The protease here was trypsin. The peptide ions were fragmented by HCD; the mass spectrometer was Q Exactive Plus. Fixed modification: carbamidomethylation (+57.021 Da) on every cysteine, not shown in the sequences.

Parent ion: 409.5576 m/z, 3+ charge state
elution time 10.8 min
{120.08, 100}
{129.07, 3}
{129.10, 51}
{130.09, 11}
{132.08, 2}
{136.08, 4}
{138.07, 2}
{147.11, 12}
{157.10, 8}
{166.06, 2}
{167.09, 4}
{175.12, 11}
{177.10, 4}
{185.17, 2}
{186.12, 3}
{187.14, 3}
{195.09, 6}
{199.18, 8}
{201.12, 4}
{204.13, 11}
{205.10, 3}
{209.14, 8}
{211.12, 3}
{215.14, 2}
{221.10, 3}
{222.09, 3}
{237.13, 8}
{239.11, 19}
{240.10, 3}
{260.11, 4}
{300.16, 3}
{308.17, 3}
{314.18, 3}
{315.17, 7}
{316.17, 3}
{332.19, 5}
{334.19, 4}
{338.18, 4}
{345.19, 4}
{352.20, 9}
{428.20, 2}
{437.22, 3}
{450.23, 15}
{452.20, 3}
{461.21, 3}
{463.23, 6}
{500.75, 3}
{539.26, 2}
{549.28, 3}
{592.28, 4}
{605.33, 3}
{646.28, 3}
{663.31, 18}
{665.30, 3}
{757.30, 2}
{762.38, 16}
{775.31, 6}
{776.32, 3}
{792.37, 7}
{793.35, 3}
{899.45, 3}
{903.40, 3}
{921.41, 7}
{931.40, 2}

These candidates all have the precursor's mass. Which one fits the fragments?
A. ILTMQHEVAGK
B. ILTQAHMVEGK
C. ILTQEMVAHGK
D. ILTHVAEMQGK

Answer: D

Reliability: 99%
Interpreted peaks:
- 129.10: y_1-18
- 130.09: y_1-17
- 147.11: y_1
- 186.12: y_2-18
- 199.18: a_2
- 204.13: y_2
- 300.16: int VAE
- 308.17: int HVA
- 314.18: y_3-18
- 315.17: y_3-17
- 332.19: y_3
- 334.19: int LTH-18
- 338.18: int THV
- 352.20: int LTH
- 437.22: int HVAE
- 450.23: y_8(2+)
- 463.23: y_4
- 500.75: y_9(2+)
- 592.28: y_5
- 663.31: y_6
- 762.38: y_7
- 899.45: y_8